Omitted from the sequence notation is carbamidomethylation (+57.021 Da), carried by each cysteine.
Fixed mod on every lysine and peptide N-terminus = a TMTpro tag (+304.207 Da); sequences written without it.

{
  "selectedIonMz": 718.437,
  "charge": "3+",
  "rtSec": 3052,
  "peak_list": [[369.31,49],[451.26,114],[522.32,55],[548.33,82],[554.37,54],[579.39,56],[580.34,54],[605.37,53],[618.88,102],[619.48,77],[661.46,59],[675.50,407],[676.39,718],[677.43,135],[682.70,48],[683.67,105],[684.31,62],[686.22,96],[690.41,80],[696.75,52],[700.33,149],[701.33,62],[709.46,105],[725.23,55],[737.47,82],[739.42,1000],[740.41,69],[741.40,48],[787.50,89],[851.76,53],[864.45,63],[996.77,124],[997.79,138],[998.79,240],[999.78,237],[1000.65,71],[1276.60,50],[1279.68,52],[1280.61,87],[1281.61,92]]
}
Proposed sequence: KPLCELQPGAK (almost certain)
Modified residues: only the fixed ones; Calculated mass: 2152.2860 Da; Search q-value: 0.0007; Observed mass: 2152.289 Da; Peptide ends: one end was not made by the enzyme; Residues the ladder does not order: P2-C4
Fragment matches: 369.31 is b1^2; 451.26 is y1; 522.32 is y2; 554.37 is b4^2; 579.39 is y3; 618.88 is b5^2; 675.50 is b6^2; 676.39 is y4; 677.43 is y4 iso1; 700.33 is y10-NH3^2 or y10-H2O^2; 737.47 is b1; 739.42 is b7^2; 787.50 is y5-NH3 or b8^2

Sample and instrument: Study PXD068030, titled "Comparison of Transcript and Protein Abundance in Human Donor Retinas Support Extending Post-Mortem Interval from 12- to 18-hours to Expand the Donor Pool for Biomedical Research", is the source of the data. Derived from Homo sapiens. Experimental condition: material: retina (macular punch inferior to fovea); mixed in multiplex: post-mortem interval 12 h and 18 h, 7 donors; fraction: high pH fraction 32% acetonitrile. Digestion enzyme: trypsin. Data were collected with CID fragmentation on Orbitrap Eclipse. Fragment m/z values are accurate only to about 0.5.